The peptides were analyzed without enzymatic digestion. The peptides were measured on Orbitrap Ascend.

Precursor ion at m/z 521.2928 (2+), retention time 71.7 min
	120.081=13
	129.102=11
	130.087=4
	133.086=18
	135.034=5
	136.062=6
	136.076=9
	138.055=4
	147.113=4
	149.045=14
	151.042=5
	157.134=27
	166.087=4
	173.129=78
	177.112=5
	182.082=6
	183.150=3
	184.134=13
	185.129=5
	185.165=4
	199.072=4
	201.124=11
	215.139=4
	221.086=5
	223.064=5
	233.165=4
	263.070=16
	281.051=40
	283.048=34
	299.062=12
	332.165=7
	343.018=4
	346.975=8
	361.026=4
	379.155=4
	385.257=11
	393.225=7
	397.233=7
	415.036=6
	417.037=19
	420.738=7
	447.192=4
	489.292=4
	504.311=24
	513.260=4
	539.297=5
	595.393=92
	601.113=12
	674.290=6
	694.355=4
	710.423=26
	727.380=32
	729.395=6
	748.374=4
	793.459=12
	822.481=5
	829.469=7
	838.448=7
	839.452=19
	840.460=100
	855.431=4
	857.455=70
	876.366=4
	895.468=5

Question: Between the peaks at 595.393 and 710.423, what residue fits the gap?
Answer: The step is 115.030; aspartate (D) has residue mass 115.027 and matches it.

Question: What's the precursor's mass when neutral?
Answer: Multiplying (m/z − 1.00728) by 2 gives a neutral mass of 1040.571 Da.

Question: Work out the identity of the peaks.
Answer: a2 = 157.134, b2 = 185.129, b3 = 332.165, y3 = 385.257, b4 = 447.192, p-CH4SO^2 = 489.292, y5 = 595.393, y6 = 710.423, y7-CH4SO = 793.459, y7-H2O = 839.452, y7 = 857.455

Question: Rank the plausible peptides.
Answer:
* AIM(+15.99)DPLPLR (almost certain)

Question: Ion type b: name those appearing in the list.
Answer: b2, b3 and b4.

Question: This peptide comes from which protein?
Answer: Aryl hydrocarbon receptor (AHR, P35869), residues 422 to 430.

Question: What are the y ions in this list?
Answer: y3, y5, y6 and y7.